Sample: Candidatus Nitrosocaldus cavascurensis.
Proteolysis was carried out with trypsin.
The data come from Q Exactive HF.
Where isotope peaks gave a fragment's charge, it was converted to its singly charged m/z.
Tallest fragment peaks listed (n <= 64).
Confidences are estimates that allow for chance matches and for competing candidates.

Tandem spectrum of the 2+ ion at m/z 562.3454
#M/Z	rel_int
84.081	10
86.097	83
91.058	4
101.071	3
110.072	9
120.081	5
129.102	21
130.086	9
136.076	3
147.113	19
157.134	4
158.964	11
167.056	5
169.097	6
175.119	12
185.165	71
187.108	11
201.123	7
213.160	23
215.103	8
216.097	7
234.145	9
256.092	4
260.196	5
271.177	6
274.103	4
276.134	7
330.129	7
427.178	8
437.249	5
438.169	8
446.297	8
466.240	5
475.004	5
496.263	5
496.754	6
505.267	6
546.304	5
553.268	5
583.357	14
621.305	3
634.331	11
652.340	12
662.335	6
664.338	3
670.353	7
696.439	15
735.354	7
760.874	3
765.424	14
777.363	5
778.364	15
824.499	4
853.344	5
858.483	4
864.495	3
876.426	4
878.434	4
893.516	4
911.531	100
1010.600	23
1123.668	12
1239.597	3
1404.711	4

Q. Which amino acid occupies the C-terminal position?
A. Lysine, K.

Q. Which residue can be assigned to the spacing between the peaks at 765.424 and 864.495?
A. Between the peaks lies a gap of 99.071, matching valine (V), for which the residue mass is 99.068.

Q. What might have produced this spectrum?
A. IVSQLHSVLK (prob. 99%)

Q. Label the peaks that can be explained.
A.
* 84.081 = imm K-17
* 86.097 = imm L/I
* 101.071 = imm Q
* 110.072 = imm H
* 129.102 = y1-18
* 130.086 = y1-17
* 147.113 = y1
* 169.097 = internal VS-18
* 185.165 = a2
* 187.108 = internal VS
* 213.160 = b2
* 216.097 = internal SQ
* 260.196 = y2
* 437.249 = internal LHSV
* 446.297 = y4
* 466.240 = internal SQLH
* 583.357 = y5
* 696.439 = y6
* 765.424 = b7
* 824.499 = y7
* 864.495 = b8
* 893.516 = y8-18
* 911.531 = y8
* 1010.600 = y9

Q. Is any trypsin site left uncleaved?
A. No missed sites.